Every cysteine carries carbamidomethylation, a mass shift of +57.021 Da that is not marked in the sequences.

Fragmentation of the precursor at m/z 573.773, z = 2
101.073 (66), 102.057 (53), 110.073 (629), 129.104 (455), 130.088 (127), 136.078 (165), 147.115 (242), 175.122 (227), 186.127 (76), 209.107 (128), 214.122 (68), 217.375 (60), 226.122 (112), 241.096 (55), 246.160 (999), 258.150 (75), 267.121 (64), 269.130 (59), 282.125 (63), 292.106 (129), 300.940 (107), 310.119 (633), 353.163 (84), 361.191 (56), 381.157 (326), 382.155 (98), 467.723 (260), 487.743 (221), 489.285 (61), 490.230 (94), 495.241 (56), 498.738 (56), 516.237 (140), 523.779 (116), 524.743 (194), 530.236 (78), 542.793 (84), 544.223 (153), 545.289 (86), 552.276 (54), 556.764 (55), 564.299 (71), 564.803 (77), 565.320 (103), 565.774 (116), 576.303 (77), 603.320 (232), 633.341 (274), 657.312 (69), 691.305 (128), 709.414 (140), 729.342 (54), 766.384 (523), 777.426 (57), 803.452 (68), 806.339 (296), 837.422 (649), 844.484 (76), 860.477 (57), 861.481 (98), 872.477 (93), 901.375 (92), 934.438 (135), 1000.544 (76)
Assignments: 175.122 (y1), 246.160 (y2), 361.191 (y3), 490.230 (y4), 603.320 (y5), 766.384 (y6), 837.422 (y7), 487.743 (y8++), 310.119 (b3), 381.157 (b4), 544.223 (b5), 657.312 (b6), 901.375 (b8), 292.106 (b3-H2O), 282.125 (a3), 353.163 (a4), 209.107 (int. HA), 102.057 (imm E), 110.073 (imm H), 136.078 (imm Y)
Suggested sequence: DGHAYIEDAR
Assignment confidence: 0.99
Modified residues: none | Calculated monoisotopic mass: 1145.5102 Da | Explained intensity: 53% | Cleavages seen: 8 of 9 | Species: Brochothrix thermosphacta | Precursor neutral mass: 1145.531 Da

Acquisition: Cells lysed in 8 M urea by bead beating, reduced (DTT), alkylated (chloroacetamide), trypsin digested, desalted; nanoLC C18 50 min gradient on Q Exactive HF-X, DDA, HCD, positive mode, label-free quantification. Sample conditions: material: bacterial cells; medium: meat simulation medium; time: exponential growth phase. Digestion: trypsin. MS instrument: Q Exactive HF-X | fragmentation: HCD.